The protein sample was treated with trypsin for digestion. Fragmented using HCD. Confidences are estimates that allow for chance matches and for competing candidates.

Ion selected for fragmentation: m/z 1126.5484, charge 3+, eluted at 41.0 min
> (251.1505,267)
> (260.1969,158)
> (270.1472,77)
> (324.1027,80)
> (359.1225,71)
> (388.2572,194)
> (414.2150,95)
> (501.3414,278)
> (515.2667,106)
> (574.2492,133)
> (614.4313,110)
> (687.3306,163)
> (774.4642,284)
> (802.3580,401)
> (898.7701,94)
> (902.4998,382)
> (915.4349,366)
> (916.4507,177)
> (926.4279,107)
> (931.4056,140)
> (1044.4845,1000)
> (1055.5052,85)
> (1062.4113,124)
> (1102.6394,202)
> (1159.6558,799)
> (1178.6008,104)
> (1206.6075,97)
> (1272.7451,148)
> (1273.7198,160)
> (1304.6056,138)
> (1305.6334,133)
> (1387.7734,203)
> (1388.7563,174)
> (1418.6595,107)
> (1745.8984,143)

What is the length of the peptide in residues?
Peptide length = 28 residues.

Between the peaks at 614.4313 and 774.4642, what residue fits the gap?
The gap amounts to 160.0329; the matching residue is cysteine (C) with carbamidomethylation at residue mass 160.0306.

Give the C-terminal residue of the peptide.
Lysine (K).

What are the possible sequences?
HIYC(+57.02)IDIEPYNTNNNEDIGSIQC(+57.02)LLQIK - high, 99%

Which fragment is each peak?
1044.4845 → b8
1159.6558 → y10
802.3580 → b6
902.4998 → y7
915.4349 → b7
774.4642 → y6
501.3414 → y4
251.1505 → b2
1387.7734 → y12
1102.6394 → y9
388.2572 → y3
687.3306 → b5
260.1969 → y2
1272.7451 → y11
931.4056 → b15^2
1304.6056 → b10
574.2492 → b4
614.4313 → y5
1418.6595 → b11
515.2667 → int(IQC(+57.02)L)
414.2150 → b3
324.1027 → int(YC(+57.02))
359.1225 → int(NED)

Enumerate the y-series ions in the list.
y2, y3, y4, y5, y6, y7, y9, y10, y11 and y12.

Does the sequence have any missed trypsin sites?
The peptide contains none.

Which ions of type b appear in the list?
b2, b3, b4, b5, b6, b7, b8, b10, b11 and b15.

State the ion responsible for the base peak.
m/z 1044.4845 is due to b8, that is, the first 8 residues (HIYCIDIE), charge 1+.